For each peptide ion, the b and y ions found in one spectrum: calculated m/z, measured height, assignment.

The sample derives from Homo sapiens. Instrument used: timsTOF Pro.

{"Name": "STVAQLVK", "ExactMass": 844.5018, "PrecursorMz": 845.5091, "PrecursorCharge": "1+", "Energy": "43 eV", "masses": [359.193, 359.265, 487.251, 558.361, 600.335, 657.429, 699.404], "heights": [100, 78, 70, 42, 44, 41, 38], "annotation": ["b4", "y3", "b5", "y5", "b6", "y6", "b7"]}

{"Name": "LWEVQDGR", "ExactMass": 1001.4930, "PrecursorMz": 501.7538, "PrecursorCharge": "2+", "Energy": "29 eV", "masses": [232.140, 300.171, 475.226, 574.294, 703.337, 889.416], "heights": [28, 48, 42, 47, 100, 18], "annotation": ["y2", "b2", "y4", "y5", "y6", "y7"]}

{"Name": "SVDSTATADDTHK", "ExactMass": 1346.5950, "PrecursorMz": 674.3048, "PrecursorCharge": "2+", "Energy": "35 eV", "masses": [284.172, 302.135, 615.273, 686.310, 787.358, 858.395, 959.443, 1161.502], "heights": [71, 100, 50, 32, 47, 50, 42, 85], "annotation": ["y2", "b3", "y5", "y6", "y7", "y8", "y9", "y11"]}

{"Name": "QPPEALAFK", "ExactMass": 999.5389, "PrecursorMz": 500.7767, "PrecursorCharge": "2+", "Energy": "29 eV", "masses": [478.302, 549.340, 678.382, 775.435, 872.488], "heights": [100, 43, 56, 48, 50], "annotation": ["y4", "y5", "y6", "y7", "y8"]}

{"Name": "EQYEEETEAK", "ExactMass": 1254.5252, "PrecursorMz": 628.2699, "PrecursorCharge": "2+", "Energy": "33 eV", "masses": [448.240, 577.283, 706.325, 835.368, 998.431], "heights": [55, 100, 94, 59, 88], "annotation": ["y4", "y5", "y6", "y7", "y8"]}

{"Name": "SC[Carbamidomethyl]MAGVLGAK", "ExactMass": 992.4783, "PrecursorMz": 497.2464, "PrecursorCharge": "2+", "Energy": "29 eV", "masses": [379.110, 544.345, 615.382, 746.423, 906.454], "heights": [80, 100, 92, 73, 62], "annotation": ["b3", "y6", "y7", "y8", "y9"]}

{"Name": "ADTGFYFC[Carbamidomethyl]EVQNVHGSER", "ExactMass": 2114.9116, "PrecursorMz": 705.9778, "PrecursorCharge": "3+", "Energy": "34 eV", "masses": [391.194, 448.215, 492.209, 585.274, 657.796, 684.342, 731.331, 798.385, 812.862, 886.396, 914.907, 926.444, 1025.512, 1154.555, 1461.654], "heights": [45, 47, 50, 51, 36, 28, 79, 69, 100, 23, 41, 36, 52, 21, 21], "annotation": ["y3", "y4", "b5", "y5", "y11++", "y6", "y12++", "y7", "y13++", "y14++", "y15++", "y8", "y9", "y10", "y12"]}

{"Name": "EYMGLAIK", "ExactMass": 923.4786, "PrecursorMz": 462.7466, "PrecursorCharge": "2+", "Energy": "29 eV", "masses": [293.113, 331.234, 444.318, 501.340, 632.380, 795.443], "heights": [17, 53, 72, 100, 96, 74], "annotation": ["b2", "y3", "y4", "y5", "y6", "y7"]}

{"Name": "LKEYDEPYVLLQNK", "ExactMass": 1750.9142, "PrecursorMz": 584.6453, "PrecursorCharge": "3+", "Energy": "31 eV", "masses": [261.156, 487.787, 502.298, 615.382, 649.319, 714.451, 755.875, 778.362, 877.514], "heights": [38, 50, 41, 100, 25, 25, 70, 32, 28], "annotation": ["y2", "y8++", "y4", "y5", "b5", "y6", "y12++", "b6", "y7"]}

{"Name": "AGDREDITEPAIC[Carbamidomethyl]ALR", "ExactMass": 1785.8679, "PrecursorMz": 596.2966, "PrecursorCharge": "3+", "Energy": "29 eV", "masses": [288.203, 316.681, 359.240, 400.194, 400.726, 429.701, 465.247, 494.223, 519.271, 578.267, 632.355, 644.263, 703.392, 757.348, 800.445, 858.395, 858.423, 929.487, 987.438, 1030.535, 1155.528], "heights": [46, 30, 35, 48, 64, 42, 61, 48, 74, 62, 46, 82, 46, 66, 100, 35, 35, 19, 34, 32, 23], "annotation": ["y2", "y5++", "y3", "b4", "y7++", "b8++", "y8++", "b9++", "y4", "b11++", "y5", "b6", "y6", "b7", "y7", "b8", "y15++", "y8", "b9", "y9", "b11"]}

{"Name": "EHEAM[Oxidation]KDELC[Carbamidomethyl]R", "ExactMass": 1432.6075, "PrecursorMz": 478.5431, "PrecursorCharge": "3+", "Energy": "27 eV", "masses": [267.109, 396.151, 448.234, 467.188, 484.220, 519.739, 577.276, 584.260, 614.224, 692.303, 820.398, 857.346], "heights": [56, 57, 81, 98, 100, 63, 64, 59, 10, 90, 54, 24], "annotation": ["b2", "b3", "y3", "b4", "y7++", "y8++", "y4", "y9++", "b5", "y5", "y6", "b7"]}

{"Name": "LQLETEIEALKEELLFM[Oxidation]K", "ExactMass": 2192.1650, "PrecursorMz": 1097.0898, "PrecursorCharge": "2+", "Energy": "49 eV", "masses": [484.277, 554.301, 585.324, 667.385, 796.427, 827.451, 925.470, 1027.531, 1053.565, 1140.615, 1237.686, 1366.729, 1479.813, 1608.855], "heights": [52, 32, 62, 53, 79, 56, 47, 61, 52, 15, 86, 100, 20, 14], "annotation": ["b4", "y4", "b5", "y5", "y6", "b7", "y7", "b9", "y8", "b10", "y10", "y11", "y12", "y13"]}

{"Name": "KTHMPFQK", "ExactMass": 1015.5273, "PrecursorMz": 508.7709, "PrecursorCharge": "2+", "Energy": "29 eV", "masses": [498.249, 519.293, 650.333, 742.370, 870.429, 888.440], "heights": [70, 54, 63, 85, 21, 100], "annotation": ["b4", "y4", "y5", "b6", "b7", "y7"]}

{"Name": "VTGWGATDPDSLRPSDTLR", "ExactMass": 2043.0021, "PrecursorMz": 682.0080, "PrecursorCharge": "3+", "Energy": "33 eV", "masses": [389.251, 444.224, 501.246, 522.793, 580.307, 628.833, 688.362, 736.871, 772.389, 800.900, 893.940, 922.450, 972.974], "heights": [45, 21, 19, 19, 24, 100, 18, 43, 28, 51, 16, 59, 20], "annotation": ["y3", "b4", "b5", "y9++", "y10++", "y11++", "y6", "y13++", "y14++", "y15++", "y16++", "y17++", "y18++"]}